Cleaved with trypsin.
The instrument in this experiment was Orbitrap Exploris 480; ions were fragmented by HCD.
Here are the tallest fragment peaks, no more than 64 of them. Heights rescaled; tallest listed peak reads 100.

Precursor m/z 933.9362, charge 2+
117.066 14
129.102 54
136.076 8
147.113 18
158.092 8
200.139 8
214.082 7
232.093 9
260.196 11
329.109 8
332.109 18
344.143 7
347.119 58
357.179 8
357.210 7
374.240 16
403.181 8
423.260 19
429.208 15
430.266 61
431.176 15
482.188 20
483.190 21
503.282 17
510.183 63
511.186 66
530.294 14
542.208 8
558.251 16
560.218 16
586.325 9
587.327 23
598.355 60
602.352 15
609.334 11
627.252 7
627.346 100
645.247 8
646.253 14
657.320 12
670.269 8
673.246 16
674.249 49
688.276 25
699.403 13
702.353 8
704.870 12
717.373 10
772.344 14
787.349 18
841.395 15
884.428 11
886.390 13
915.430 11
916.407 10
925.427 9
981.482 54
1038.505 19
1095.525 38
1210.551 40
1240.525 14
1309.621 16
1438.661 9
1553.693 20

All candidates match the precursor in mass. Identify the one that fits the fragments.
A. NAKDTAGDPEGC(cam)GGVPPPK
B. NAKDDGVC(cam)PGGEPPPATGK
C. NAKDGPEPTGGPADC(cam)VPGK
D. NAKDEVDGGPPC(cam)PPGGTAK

D - NAKDEVDGGPPC(cam)PPGGTAK. Count of matched b and y ions: 5 for A, 5 for B, 5 for C and 18 for D.

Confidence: 0.99
Peak assignments:
y1	147.113
y6	530.294
y7	627.346
y9	884.428
y10	981.482
y11	1038.505
y12	1095.525
y13	1210.551
y14	1309.621
y15	1438.661
y16	1553.693
y17^2	841.395
b4	429.208
b5	558.251
b6	657.320
b7	772.344
b9	886.390
b12	1240.525
y1-18	129.102
y2-18	200.139
y7-18	609.334
a2	158.092
precursor-17^2	925.427
int DEV	344.143